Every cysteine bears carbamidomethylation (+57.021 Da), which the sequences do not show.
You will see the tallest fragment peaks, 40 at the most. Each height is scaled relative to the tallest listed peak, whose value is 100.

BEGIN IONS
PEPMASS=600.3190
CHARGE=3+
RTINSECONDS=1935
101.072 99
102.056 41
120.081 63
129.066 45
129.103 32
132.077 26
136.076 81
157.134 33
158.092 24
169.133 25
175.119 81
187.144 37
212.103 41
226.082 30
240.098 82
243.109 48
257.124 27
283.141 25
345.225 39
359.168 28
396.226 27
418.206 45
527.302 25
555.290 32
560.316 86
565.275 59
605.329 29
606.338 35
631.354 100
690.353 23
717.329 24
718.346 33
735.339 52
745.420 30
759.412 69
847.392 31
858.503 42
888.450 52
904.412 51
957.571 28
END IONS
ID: LAQTLQQQEQASQGLR [very likely, 90%]
Mods: none
Formula: C74H127N25O27
Calculated mass: 1797.9333 Da
Share of listed intensity explained: 37%
Bonds covered: 6 of 15
Assigned peaks: y6 (631.354); Imm-Q (101.072); y5 (560.316); y1 (175.119); y7 (759.412); y8 (888.450); Imm-E (102.056); y3 (345.225); a2 (157.134); b4-H2O (396.226); y1-NH3 (158.092)
Likely interfering peptide: SDRPVYEGPSM[Oxidation]FGGER [z=3] - b3 (359.168); y4 (418.206); b5 (555.290); y5 (565.275); b7 (847.392); b8 (904.412)

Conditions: The specimen is from Homo sapiens. The sample: strain: primary human umbilical vein endothelial cells (HUVEC); material: cells; extract: nuclear protein fraction; treatment: untreated control; method: Q Exactive, data-dependent label-free. These are HCD spectra.